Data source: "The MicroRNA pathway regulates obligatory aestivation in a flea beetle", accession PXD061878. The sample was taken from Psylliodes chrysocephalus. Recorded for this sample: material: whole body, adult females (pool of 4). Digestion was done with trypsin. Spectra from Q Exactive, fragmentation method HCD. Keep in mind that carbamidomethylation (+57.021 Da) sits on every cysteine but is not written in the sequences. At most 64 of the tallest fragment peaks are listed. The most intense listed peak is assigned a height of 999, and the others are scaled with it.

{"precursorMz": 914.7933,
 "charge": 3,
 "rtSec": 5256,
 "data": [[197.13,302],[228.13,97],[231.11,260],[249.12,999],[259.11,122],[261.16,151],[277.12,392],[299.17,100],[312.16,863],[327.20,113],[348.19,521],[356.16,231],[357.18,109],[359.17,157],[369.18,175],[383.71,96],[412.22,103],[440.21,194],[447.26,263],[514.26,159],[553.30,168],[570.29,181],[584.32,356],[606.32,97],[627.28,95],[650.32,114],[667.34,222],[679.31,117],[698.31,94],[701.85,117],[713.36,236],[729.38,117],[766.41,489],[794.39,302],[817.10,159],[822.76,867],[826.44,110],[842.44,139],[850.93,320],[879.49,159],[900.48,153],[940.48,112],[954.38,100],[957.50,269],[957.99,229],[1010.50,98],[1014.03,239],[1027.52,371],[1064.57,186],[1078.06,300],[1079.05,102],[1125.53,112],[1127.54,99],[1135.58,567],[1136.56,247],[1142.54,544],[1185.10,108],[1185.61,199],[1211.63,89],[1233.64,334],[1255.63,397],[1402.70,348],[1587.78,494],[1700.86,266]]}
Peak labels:
197.13 → int(PV)
228.13 → int(LN)
249.12 → a2
259.11 → b2-H2O
261.16 → y2
277.12 → b2
299.17 → int(ALN)
312.16 → int(PVD)
327.20 → int(LNV)
348.19 → y3
356.16 → b3-H2O
357.18 → int(NLE)
369.18 → int(PVDG)
447.26 → y4
514.26 → y9^2
553.30 → int(PVDGAL)
584.32 → y5
627.28 → b6-H2O
698.31 → b7-H2O
701.85 → y12^2
713.36 → y6
794.39 → y14^2
822.76 → y23^3
826.44 → y7
850.93 → y15^2
900.48 → y16^2
940.48 → y8
957.50 → y17^2
1014.03 → y18^2
1027.52 → y9
1078.06 → y20^2
1125.53 → y10-NH3
1135.58 → y21^2
1142.54 → y10
1185.10 → y22^2
1233.64 → y23^2
1255.63 → y11
1402.70 → y12
1587.78 → y14
1700.86 → y15
Proposed sequence: EFPVDGALNVLGQFLDSNLEHVSNK, 0.99
Mods: none
Calculated monoisotopic mass: 2741.3661 Da
Precursor error: -2.9 ppm
Matched intensity: 75%
Cleavages seen: 20 of 24
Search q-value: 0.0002
Taxon: Psylliodes chrysocephalus
Residues the ladder does not order: E1-F2, G6-A7, G12-Q13, N24-K25